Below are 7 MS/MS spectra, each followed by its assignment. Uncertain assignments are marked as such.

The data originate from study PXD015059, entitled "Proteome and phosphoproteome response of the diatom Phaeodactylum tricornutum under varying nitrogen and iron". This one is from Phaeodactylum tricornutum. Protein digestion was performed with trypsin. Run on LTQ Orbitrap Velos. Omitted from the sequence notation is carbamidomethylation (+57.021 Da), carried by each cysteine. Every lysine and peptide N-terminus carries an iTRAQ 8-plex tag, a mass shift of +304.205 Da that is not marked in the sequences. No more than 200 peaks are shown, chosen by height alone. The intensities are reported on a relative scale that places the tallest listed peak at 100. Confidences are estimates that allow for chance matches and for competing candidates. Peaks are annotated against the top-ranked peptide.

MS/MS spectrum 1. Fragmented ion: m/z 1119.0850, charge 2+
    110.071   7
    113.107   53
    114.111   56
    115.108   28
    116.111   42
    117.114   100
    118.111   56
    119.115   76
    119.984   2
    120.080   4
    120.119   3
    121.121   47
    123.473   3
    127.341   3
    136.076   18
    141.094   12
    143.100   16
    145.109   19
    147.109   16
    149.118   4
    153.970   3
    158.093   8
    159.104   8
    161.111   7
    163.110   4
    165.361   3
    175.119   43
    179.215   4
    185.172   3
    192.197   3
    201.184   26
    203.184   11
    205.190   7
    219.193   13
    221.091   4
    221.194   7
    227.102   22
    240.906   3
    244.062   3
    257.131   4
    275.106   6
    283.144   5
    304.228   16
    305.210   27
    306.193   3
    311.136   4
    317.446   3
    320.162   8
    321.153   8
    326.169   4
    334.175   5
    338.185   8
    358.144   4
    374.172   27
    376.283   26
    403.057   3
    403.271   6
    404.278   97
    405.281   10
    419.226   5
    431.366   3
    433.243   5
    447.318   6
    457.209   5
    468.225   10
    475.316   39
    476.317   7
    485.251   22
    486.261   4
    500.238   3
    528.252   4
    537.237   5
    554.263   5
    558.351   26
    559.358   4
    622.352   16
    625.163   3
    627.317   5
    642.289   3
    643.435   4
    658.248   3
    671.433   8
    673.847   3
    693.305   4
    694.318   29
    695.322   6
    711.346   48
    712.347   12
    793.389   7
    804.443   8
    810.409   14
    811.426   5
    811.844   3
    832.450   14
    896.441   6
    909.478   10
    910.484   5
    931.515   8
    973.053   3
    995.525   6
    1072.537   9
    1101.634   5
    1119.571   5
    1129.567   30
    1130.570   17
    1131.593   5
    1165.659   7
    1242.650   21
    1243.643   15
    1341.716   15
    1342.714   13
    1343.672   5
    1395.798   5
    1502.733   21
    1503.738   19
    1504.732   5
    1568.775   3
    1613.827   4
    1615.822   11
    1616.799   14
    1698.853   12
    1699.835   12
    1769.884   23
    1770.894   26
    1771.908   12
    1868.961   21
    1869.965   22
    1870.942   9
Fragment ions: 175.119 (y1 +R), 338.185 (y2 +Y), 485.251 (y3 +F), 711.346 (y5 +PE), 810.409 (y6 +V), 909.478 (y7 +V), 1072.537 (y8 +Y), 1129.567 (y9 +G), 1242.650 (y10 +I), 1341.716 (y11 +V), 404.278 (b1 +V), 475.316 (b2 +A), 622.352 (b3 +M[Oxidation]), 158.093 (y1-NH3), 321.153 (y2-NH3), 468.225 (y3-NH3), 694.318 (y5-NH3), 793.389 (y6-NH3), 528.252 (y8-NH3++), 558.351 (b3-CH4SO), 671.433 (b4-CH4SO), 376.283 (a1), 447.318 (a2), 221.091 (int(GY)), 227.102 (int(PE)), 283.144 (int(FY-CO)), 311.136 (int(FY)), 320.162 (int(GYV)), 326.169 (int(VPE)), 334.175 (int(IGY)), 374.172 (int(PEF)), 419.226 (int(GYVV)), 433.243 (int(VIGY)), 537.237 (int(PEFY)), 136.076 (Imm-Y), 305.210 (cleaved tag), 113.107 (reporter ion), 114.111 (reporter ion), 115.108 (reporter ion), 116.111 (reporter ion), 117.114 (reporter ion), 118.111 (reporter ion), 119.115 (reporter ion), 120.119 (reporter ion), 121.121 (reporter ion), 405.281 (b1 isotope), 476.317 (b2 isotope), 559.358 (b3-CH4SO isotope), 695.322 (y5-NH3 isotope), 712.347 (y5 isotope), 910.484 (y7 isotope), 1130.570 (y9 isotope), 1243.643 (y10 isotope), 1342.714 (y11 isotope)
Leading candidate: VAM[Oxidation]LCVIGYVVPEFYR picked at isotope +1 - 0.99
Theoretical neutral mass: 2235.1739 Da | Backbone bonds with an ion: 13 of 15 | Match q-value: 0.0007

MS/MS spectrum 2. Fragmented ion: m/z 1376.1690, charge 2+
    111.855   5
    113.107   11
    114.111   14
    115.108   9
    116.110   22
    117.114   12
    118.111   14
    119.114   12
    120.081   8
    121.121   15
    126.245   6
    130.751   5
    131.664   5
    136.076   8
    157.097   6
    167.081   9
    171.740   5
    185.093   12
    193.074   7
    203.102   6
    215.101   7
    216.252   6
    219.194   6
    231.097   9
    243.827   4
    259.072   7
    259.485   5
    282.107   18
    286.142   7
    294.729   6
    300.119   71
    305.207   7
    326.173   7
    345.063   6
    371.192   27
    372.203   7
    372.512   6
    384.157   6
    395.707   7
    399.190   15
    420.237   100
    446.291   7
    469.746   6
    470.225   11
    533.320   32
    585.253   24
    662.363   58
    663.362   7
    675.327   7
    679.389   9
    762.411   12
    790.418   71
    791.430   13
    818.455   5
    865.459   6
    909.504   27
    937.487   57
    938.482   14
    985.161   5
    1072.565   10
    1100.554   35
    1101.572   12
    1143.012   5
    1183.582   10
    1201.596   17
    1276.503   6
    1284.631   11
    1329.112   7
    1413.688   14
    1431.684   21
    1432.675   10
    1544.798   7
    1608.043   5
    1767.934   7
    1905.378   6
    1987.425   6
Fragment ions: 420.237 (b1 +D), 533.320 (b2 +I), 662.363 (b3 +E), 790.418 (b4 +Q), 937.487 (b5 +F), 1100.554 (b6 +Y), 1201.596 (b7 +T), 1431.684 (b9 +TE), 1183.582 (b7-H2O), 1284.631 (b8-H2O), 203.102 (int(TT)), 215.101 (int(DV)), 231.097 (int(TE)), 282.107 (int(PSD-H2O)), 300.119 (int(PSD)), 371.192 (int(IEQ)), 470.225 (int(PSDVA)), 136.076 (Imm-Y), 113.107 (reporter ion), 114.111 (reporter ion), 115.108 (reporter ion), 116.110 (reporter ion), 117.114 (reporter ion), 118.111 (reporter ion), 119.114 (reporter ion), 121.121 (reporter ion), 663.362 (b3 isotope), 938.482 (b5 isotope), 1432.675 (b9 isotope)
Leading candidate: DIEQFYTTEITEM[Oxidation]PSDVADLL picked at isotope +1 - 0.85 or DIEQFYTTEITEMP[Oxidation]SDVADLL picked at isotope +1 - 0.05
Localization is not certain.
Theoretical neutral mass: 2749.3199 Da | Backbone bonds with an ion: 8 of 20 | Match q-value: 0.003 | Protein: RNA helicase (PTTT1_LOCUS44432, A0A8J9X627) | Protein's organism: Phaeodactylum tricornutum

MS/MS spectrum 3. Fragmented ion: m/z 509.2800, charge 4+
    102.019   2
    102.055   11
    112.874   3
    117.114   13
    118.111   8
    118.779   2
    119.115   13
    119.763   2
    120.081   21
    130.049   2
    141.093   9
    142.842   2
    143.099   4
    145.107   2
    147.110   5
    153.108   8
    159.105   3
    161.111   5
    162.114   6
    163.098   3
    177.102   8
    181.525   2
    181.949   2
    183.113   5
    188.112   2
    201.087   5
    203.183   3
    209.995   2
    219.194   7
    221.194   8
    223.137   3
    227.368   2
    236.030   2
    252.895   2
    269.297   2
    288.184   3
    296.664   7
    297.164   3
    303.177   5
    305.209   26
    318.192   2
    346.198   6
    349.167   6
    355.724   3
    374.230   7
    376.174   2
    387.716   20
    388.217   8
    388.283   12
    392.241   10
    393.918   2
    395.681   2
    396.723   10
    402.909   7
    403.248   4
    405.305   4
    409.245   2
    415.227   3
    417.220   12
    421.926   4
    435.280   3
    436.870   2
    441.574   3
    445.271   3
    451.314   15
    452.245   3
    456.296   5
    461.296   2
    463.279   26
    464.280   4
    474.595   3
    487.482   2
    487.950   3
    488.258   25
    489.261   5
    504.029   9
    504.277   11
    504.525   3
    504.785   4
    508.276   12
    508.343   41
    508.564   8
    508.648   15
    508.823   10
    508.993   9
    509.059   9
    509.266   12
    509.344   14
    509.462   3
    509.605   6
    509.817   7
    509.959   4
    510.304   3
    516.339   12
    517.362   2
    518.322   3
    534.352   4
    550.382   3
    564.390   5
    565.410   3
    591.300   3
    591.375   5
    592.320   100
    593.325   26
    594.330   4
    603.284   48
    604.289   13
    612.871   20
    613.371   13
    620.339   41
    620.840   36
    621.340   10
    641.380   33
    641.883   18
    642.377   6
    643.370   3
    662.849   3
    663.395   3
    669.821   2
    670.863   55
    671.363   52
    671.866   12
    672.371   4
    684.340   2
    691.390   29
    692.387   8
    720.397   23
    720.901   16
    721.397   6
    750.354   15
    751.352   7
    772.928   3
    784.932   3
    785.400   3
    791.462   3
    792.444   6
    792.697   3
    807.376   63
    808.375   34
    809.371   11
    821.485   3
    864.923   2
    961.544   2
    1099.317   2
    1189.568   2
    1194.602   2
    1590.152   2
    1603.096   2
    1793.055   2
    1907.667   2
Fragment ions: 303.177 (y3 +GAR), 417.220 (y4 +N), 488.258 (y5 +A), 603.284 (y6 +D), 750.354 (y7 +F), 807.376 (y8 +G), 620.339 (y9++ +K), 670.863 (y10++ +T), 720.397 (y11++ +V), 784.932 (y12++ +E), 392.241 (b1 +S), 463.279 (b2 +A), 592.320 (b3 +E), 691.390 (b4 +V), 792.444 (b5 +T), 612.871 (b6++ +K), 641.380 (b7++ +G), 395.681 (y8-NH3++), 445.271 (b2-H2O), 435.280 (a2), 663.395 (a4), 504.029 (p-H2O++++), 504.277 (p-NH3++++), 201.087 (int(AE)), 534.352 (int(TK)), 591.375 (int(TKG)), 102.055 (Imm-E), 305.209 (cleaved tag), 117.114 (reporter ion), 118.111 (reporter ion), 119.115 (reporter ion), 464.280 (b2 isotope), 489.261 (y5 isotope), 504.525 (p-NH3++++ isotope), 593.325 (b3 isotope), 594.330 (b3 2nd isotope), 604.289 (y6 isotope), 613.371 (b6++ isotope), 620.840 (y9++ isotope), 621.340 (y9++ 2nd isotope), 641.883 (b7++ isotope), 671.363 (y10++ isotope), 671.866 (y10++ 2nd isotope), 672.371 (y10++ 3rd isotope), 692.387 (b4 isotope), 720.901 (y11++ isotope), 721.397 (y11++ 2nd isotope), 751.352 (y7 isotope), 808.375 (y8 isotope), 809.371 (y8 2nd isotope)
Leading candidate: SAEVTKGFDANGAR picked at isotope +3 - 0.99
Theoretical neutral mass: 2030.1006 Da | Backbone bonds with an ion: 11 of 13 | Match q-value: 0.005 | Protein: Uncharacterized protein (PHATRDRAFT_49286, B7GA37) | Protein's organism: Phaeodactylum tricornutum

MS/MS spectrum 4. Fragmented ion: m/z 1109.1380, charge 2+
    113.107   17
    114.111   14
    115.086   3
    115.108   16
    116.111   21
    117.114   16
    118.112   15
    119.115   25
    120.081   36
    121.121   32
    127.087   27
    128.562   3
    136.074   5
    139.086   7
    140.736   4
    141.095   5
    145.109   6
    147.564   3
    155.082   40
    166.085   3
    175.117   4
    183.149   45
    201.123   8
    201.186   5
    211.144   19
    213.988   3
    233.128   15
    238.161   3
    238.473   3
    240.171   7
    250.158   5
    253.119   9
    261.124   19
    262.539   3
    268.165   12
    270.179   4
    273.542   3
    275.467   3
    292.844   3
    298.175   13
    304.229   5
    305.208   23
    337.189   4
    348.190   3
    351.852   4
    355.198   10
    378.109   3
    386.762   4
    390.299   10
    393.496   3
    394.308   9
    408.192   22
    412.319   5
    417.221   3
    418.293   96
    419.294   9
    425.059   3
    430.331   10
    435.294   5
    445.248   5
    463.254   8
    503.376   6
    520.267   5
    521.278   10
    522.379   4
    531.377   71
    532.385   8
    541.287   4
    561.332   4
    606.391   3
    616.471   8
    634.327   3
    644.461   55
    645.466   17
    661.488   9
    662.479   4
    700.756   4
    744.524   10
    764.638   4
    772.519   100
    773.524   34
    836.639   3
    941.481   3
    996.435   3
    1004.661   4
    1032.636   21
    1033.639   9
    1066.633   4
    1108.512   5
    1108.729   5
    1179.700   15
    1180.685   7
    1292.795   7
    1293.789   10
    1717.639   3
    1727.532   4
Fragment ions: 166.085 (y1 +F), 253.119 (y2 +S), 463.254 (y4 +PL), 520.267 (y5 +G), 418.293 (b1 +I), 531.377 (b2 +L), 644.461 (b3 +L), 772.519 (b4 +Q), 1032.636 (b6 +PY), 1179.700 (b7 +F), 1292.795 (b8 +L), 348.190 (y3-H2O), 445.248 (y4-H2O), 390.299 (a1), 503.376 (a2), 616.471 (a3), 744.524 (a4), 127.087 (int(GP-CO)), 155.082 (int(GP)), 183.149 (int(PL-CO)), 201.123 (int(IS)), 211.144 (int(PL)), 233.128 (int(PY-CO)), 261.124 (int(PY)), 268.165 (int(GPL)), 298.175 (int(PLS)), 355.198 (int(GPLS)), 408.192 (int(PYF)), 136.074 (Imm-Y), 305.208 (cleaved tag), 113.107 (reporter ion), 114.111 (reporter ion), 115.108 (reporter ion), 116.111 (reporter ion), 117.114 (reporter ion), 118.112 (reporter ion), 119.115 (reporter ion), 121.121 (reporter ion), 419.294 (b1 isotope), 532.385 (b2 isotope), 645.466 (b3 isotope), 773.524 (b4 isotope), 1033.639 (b6 isotope), 1293.789 (b8 isotope)
Leading candidate: ILLQPYFLISGFGPLSF picked at isotope +1 - 0.99
Theoretical neutral mass: 2215.2600 Da | Backbone bonds with an ion: 11 of 16 | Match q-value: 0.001 | Protein: Protein kinase domain-containing protein (PHATRDRAFT_45008, B7FV98) | Protein's organism: Phaeodactylum tricornutum

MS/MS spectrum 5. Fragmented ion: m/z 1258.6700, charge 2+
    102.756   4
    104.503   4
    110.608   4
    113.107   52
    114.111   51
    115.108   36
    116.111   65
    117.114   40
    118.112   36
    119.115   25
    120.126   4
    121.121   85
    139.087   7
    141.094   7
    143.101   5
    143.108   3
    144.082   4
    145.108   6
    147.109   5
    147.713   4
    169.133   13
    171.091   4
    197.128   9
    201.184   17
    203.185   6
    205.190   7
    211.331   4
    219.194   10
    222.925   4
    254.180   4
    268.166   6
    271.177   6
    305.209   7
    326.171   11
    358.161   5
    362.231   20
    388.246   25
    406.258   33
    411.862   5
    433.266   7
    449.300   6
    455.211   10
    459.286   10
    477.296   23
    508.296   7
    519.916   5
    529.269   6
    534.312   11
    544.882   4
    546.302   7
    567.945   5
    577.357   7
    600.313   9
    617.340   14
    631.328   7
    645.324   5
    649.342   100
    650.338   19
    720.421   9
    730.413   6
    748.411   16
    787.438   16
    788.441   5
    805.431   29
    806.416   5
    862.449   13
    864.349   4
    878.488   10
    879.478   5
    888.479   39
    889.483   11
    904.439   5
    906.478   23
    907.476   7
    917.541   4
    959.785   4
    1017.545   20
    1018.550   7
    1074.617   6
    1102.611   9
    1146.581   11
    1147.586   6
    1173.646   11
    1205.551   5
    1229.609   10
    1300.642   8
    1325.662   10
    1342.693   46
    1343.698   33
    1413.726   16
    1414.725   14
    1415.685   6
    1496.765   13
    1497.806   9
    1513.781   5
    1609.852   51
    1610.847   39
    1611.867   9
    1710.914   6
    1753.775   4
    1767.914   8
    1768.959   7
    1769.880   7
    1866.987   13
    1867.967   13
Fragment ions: 546.302 (y6), 617.340 (y7 +A), 730.413 (y8 +L), 787.438 (y9 +G), 888.479 (y10 +T), 1146.581 (y12 +EE), 1342.693 (y14 +PV), 1413.726 (y15 +A), 1609.852 (y17 +PV), 1710.914 (y18 +T), 1767.914 (y19 +G), 1866.987 (y20 +V), 406.258 (b1 +T), 477.296 (b2 +A), 534.312 (b3 +G), 649.342 (b4 +D), 748.411 (b5 +V), 805.431 (b6 +G), 906.478 (b7 +T), 1102.611 (b9 +PV), 1173.646 (b10 +A), 271.177 (y2-NH3), 529.269 (y6-NH3), 600.313 (y7-NH3), 1325.662 (y14-NH3), 459.286 (b2-H2O), 631.328 (b4-H2O), 449.300 (a2), 720.421 (a5), 878.488 (a7), 169.133 (int(PV-CO)), 197.128 (int(PV)), 268.166 (int(PVA)), 326.171 (int(PVE)), 358.161 (int(VEE)), 455.211 (int(PVEE)), 305.209 (cleaved tag), 113.107 (reporter ion), 114.111 (reporter ion), 115.108 (reporter ion), 116.111 (reporter ion), 117.114 (reporter ion), 118.112 (reporter ion), 119.115 (reporter ion), 121.121 (reporter ion), 788.441 (y9 isotope), 889.483 (y10 isotope), 907.476 (b7 isotope), 1147.586 (y12 isotope), 1343.698 (y14 isotope), 1414.725 (y15 isotope), 1610.847 (y17 isotope)
Leading candidate: TAGDVGTPVAPVEETGLAGSGGRL picked at isotope +1 - 0.99
Theoretical neutral mass: 2514.3232 Da | Backbone bonds with an ion: 15 of 23 | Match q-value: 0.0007 | Protein: Small ribosomal subunit protein eS1 (PHATRDRAFT_17545, B7FPM3) | Protein's organism: Phaeodactylum tricornutum

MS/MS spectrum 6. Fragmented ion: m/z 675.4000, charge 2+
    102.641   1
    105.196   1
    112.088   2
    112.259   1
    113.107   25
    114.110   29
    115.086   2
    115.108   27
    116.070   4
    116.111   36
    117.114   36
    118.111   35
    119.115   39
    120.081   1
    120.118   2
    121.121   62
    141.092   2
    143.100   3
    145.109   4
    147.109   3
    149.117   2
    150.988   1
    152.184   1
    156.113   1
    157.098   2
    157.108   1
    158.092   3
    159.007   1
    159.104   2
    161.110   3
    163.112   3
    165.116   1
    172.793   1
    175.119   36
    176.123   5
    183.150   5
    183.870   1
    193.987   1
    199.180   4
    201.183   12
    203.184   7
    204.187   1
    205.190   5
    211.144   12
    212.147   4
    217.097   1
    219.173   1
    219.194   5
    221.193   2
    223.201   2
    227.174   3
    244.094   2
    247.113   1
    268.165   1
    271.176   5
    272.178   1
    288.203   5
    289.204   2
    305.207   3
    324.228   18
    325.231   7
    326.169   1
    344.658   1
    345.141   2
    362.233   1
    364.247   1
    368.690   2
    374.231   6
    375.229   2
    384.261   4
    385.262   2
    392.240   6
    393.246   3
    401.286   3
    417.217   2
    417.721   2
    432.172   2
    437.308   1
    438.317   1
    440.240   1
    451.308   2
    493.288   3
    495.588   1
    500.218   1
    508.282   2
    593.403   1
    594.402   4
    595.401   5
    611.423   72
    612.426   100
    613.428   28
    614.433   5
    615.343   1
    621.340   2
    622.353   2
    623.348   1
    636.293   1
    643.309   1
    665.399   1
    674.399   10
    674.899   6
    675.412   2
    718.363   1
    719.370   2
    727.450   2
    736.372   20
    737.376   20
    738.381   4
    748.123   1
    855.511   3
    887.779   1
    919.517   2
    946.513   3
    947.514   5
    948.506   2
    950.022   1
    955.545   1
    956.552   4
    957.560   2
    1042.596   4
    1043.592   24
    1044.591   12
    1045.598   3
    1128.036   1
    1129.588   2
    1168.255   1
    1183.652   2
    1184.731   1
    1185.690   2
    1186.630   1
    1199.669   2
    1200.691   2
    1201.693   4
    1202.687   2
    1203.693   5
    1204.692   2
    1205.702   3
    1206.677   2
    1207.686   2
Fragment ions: 175.119 (y1 +R), 288.203 (y2 +I), 401.286 (y3 +L), 611.423 (y5 +PL), 955.545 (y8 +TQD), 392.240 (b1 +S), 493.288 (b2 +T), 621.340 (b3 +Q), 736.372 (b4 +D), 946.513 (b6 +PL), 157.108 (y1-H2O), 158.092 (y1-NH3), 271.176 (y2-NH3), 384.261 (y3-NH3), 594.402 (y5-NH3), 718.363 (b4-H2O), 364.247 (a1), 665.399 (p-NH3++), 324.228 (int(PLL)), 326.169 (int(DPL)), 345.141 (int(TQD)), 437.308 (int(PLLI)), 113.107 (reporter ion), 114.110 (reporter ion), 115.108 (reporter ion), 116.111 (reporter ion), 117.114 (reporter ion), 118.111 (reporter ion), 119.115 (reporter ion), 120.118 (reporter ion), 121.121 (reporter ion), 176.123 (y1 isotope), 272.178 (y2-NH3 isotope), 289.204 (y2 isotope), 325.231 (int(PLL) isotope), 385.262 (y3-NH3 isotope), 393.246 (b1 isotope), 595.401 (y5-NH3 isotope), 612.426 (y5 isotope), 613.428 (y5 2nd isotope), 614.433 (y5 3rd isotope), 719.370 (b4-H2O isotope), 737.376 (b4 isotope), 738.381 (b4 2nd isotope), 947.514 (b6 isotope), 956.552 (y8 isotope), 957.560 (y8 2nd isotope)
Leading candidate: STQDPLLIR picked at isotope +3 - 0.99
Theoretical neutral mass: 1345.7872 Da | Backbone bonds with an ion: 7 of 8 | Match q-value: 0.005 | Protein: Uroporphyrinogen decarboxylase (URO-D) domain-containing protein (PTTT1_LOCUS46382, A0A8J9SEX5) | Protein's organism: Phaeodactylum tricornutum

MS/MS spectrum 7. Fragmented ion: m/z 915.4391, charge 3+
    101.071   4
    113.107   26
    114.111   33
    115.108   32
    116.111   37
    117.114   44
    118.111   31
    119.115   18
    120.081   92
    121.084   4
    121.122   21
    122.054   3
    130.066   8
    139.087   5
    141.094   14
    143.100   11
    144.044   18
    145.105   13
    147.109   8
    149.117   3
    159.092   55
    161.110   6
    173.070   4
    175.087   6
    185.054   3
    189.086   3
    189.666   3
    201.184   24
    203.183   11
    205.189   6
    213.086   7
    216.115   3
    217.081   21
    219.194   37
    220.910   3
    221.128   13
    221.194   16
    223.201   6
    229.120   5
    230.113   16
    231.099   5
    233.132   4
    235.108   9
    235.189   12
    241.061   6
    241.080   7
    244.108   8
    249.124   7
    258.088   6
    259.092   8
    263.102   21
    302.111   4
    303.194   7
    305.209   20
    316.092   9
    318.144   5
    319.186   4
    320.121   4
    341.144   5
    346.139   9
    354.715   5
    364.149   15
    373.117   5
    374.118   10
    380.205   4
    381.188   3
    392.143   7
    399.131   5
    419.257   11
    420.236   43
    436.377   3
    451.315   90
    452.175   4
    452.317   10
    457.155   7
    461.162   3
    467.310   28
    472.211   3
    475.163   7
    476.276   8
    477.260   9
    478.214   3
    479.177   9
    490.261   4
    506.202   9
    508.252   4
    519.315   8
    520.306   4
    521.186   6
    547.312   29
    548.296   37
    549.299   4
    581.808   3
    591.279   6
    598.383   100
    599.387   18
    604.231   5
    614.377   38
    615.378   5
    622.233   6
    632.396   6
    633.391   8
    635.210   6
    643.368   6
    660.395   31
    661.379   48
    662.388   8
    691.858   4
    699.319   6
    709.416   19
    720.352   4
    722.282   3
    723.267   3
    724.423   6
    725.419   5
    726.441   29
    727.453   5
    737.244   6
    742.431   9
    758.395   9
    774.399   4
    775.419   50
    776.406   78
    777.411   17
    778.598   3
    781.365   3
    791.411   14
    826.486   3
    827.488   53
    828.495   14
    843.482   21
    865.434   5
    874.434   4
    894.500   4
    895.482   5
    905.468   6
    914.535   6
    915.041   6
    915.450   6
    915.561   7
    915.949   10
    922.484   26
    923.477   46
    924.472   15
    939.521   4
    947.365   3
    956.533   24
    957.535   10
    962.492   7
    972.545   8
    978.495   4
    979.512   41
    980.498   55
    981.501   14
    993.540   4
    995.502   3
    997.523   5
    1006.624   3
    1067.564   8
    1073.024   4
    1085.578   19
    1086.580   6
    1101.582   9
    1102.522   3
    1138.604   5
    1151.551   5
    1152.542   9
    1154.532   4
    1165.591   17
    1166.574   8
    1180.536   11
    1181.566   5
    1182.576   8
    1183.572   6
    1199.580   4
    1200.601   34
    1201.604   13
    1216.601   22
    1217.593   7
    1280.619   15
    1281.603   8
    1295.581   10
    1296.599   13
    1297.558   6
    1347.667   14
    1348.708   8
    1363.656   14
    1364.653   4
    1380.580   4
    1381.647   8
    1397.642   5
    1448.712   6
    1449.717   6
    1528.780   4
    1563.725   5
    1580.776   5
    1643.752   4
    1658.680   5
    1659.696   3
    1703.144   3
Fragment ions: 451.315 (y1 +K), 598.383 (y2 +F), 726.441 (y3 +Q), 827.488 (y4 +T), 956.533 (y5 +E), 1085.578 (y6 +E), 1200.601 (y7 +D), 1347.667 (y8 +F), 1448.712 (y9 +T), 1563.725 (y10 +D), 419.257 (b1 +N), 476.276 (b2 +G), 547.312 (b3 +A), 660.395 (b4 +I), 775.419 (b5 +D), 922.484 (b6 +F), 979.512 (b7 +G), 1296.599 (b9 +W[Oxidation]D), 1397.642 (b10 +T), 709.416 (y3-NH3), 1067.564 (y6-H2O), 1182.576 (y7-H2O), 1154.532 (y17-H2O++), 643.368 (b4-NH3), 758.395 (b5-NH3), 905.468 (b6-NH3), 962.492 (b7-NH3), 519.315 (a3), 632.396 (a4), 894.500 (a6), 320.121 (int(DFG)), 346.139 (int(DTF-H2O)), 364.149 (int(DTF)), 374.118 (int(DEE)), 392.143 (int(FDE)), 475.163 (int(DEET)), 479.177 (int(DTFD)), 521.186 (int(FDEE)), 101.071 (Imm-Q), 159.092 (Imm-W), 305.209 (cleaved tag), 113.107 (reporter ion), 114.111 (reporter ion), 115.108 (reporter ion), 116.111 (reporter ion), 117.114 (reporter ion), 118.111 (reporter ion), 119.115 (reporter ion), 121.122 (reporter ion), 452.317 (y1 isotope), 599.387 (y2 isotope), 828.495 (y4 isotope), 957.535 (y5 isotope), 1086.580 (y6 isotope), 1183.572 (y7-H2O isotope), 1201.604 (y7 isotope), 1449.717 (y9 isotope)
Leading candidate: NGAIDFGW[Oxidation]DTFDEETQFK - 0.50